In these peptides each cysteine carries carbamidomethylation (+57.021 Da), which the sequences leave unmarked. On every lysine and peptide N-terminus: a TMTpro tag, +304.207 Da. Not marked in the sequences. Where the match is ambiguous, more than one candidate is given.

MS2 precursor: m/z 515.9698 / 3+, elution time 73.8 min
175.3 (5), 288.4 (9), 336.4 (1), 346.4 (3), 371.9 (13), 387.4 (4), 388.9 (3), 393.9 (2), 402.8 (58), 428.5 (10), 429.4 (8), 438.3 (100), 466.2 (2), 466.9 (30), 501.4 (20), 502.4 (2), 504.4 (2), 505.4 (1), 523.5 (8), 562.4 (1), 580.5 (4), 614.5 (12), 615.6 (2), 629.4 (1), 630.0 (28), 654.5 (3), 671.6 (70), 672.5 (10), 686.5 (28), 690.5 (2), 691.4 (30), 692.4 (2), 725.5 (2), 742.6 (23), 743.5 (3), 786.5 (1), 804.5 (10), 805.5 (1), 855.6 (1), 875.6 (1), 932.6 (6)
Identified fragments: y1 = 175.3, y2 = 288.4, y3 = 387.4, y4 = 501.4, y5 = 614.5, y6 = 671.6, y7 = 742.6, y7++ = 371.9, y8 = 855.6, y8++ = 428.5, b3 = 562.4, b4 = 691.4, b4++ = 346.4, b5 = 804.5, b5++ = 402.8, b6 = 875.6, b6++ = 438.3, b7 = 932.6, b7++ = 466.9, b8++ = 523.5, b9++ = 580.5, b10++ = 630.0, b11++ = 686.5, y6-NH3 = 654.5, y4 iso1 = 502.4, y5 iso1 = 615.6, y6 iso1 = 672.5, b4 iso1 = 692.4, y7 iso1 = 743.5, b5 iso1 = 805.5
Candidates, best first: {"EAGEIAGLNVLR": "99%"}
Molecular formula: C61[13C]7H117N17[15N]2O21 | Theoretical neutral mass: 1544.8847 Da | Mass error: +1.9 ppm | Matched intensity: 95% | Organism: Streptomyces venezuelae | Precursor neutral mass: 1544.888 Da

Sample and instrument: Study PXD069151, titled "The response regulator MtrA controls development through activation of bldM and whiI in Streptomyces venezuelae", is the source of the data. Sample origin: Streptomyces venezuelae. The study asks how the response regulator MtrA controls development in Streptomyces venezuelae, whose deletion mutant is bald on R2YE but sporulates on MYM agar. Wild-type and mtrA deletion strains were grown on MYM or R2YE (without glucose) agar and compared by TMT-multiplexed proteomics. Experimental condition: strain: NRRL B-65442; material: mycelium from agar colonies; time: 5 days; mixed channels: wild type and mtrA deletion, each on MYM agar and R2YE agar; genome: NZ_CP018074.1. Cleaved with trypsin. Measured on Orbitrap Eclipse (CID). Fragment masses are of low resolution, good to about 0.5 m/z.